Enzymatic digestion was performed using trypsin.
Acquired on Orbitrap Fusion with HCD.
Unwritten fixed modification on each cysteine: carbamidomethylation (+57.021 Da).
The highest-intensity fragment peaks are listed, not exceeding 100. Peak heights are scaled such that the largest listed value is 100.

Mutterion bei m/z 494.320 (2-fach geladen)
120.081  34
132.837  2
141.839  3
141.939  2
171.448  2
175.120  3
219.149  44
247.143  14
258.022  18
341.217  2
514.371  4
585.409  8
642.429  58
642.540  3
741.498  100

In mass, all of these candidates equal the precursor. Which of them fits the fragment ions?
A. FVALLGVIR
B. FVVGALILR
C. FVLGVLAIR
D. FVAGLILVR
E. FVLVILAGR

Option B, FVVGALILR. Compare the matched b and y ions: 3 for A, 6 for B, 3 for C, 3 for D and 3 for E.

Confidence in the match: 99%
What each peak is:
175.120,y1 +R
514.371,y4 +LIL
585.409,y5 +A
642.429,y6 +G
741.498,y7 +V
247.143,b2 +FV
219.149,a2
341.217,int VGAL
120.081,F immonium